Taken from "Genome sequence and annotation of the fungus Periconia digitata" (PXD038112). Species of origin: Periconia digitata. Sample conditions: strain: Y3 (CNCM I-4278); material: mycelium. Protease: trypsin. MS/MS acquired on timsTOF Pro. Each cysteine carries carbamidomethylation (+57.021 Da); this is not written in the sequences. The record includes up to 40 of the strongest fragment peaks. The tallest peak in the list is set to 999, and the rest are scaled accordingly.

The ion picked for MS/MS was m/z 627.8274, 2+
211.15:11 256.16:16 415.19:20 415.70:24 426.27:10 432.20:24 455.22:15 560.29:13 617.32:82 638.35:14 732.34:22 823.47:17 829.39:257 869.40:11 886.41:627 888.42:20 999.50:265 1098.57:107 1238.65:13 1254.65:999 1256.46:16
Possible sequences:
1. GVVLGPDGKPCR, probability 0.99
Chemical formula: C53H91N17O16S
Theoretical neutral mass: 1253.6550 Da
Error: -11.8 ppm
Explained intensity: 94%
Bond coverage: 8 of 11
From protein: Sulfhydryl oxidase (PDIGIT_LOCUS8154, A0A9W4XVV7)
Residues: 28-39
Neutral mass: 1253.640 Da
Order not fixed by the main ion series: G1-V2, P10-R12
Fragment ions:
b5: 426.27
y3: 432.20
y4: 560.29
y5: 617.32
b7: 638.35
y6: 732.34
y7: 829.39
y8: 886.41
y9: 999.50
y10: 1098.57
parent: 1254.65